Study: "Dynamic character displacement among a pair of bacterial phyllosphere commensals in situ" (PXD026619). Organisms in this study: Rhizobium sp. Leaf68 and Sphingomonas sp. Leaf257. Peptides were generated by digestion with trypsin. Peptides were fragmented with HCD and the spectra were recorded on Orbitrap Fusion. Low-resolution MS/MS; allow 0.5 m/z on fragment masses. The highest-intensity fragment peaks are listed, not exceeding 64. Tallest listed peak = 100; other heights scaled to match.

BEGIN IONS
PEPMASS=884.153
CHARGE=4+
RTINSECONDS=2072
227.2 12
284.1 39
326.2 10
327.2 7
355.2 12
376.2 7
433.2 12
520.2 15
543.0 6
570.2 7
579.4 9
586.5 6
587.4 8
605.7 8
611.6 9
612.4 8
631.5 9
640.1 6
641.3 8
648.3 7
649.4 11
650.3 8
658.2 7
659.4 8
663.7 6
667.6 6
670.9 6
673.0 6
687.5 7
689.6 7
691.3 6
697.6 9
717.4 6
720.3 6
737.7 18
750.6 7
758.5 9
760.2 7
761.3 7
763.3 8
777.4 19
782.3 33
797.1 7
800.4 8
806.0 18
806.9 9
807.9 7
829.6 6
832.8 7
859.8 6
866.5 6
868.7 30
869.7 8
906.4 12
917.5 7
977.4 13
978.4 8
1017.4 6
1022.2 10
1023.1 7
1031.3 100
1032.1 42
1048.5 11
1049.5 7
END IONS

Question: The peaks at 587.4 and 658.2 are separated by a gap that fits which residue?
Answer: That is a gap of 70.8, so it matches alanine (A) (residue mass 71.0).

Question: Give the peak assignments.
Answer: y3 = 376.2; y4 = 433.2; y5 = 520.2; y6 = 649.4; y7 = 777.4; y8 = 906.4; y9 = 977.4; y10 = 1048.5; b7 = 587.4; b8 = 658.2; b18(2+) = 868.7; b18(3+) = 579.4; b21(2+) = 1031.3; b24(3+) = 782.3; b25(3+) = 806.0; b7-NH3 = 570.2; b10-NH3 = 866.5; y9 13C = 978.4; y10 13C = 1049.5

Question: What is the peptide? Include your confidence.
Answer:
1. SGDAANAAPKNEATDHNAPPMPEGAAAAEQESGTQK - firm, 99%

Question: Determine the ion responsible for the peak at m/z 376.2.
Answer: m/z 376.2 is labelled y3, which refers to the last 3 residues (TQK), charge 1+.

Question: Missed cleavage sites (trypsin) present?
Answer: Number missed: 1, directly after K10.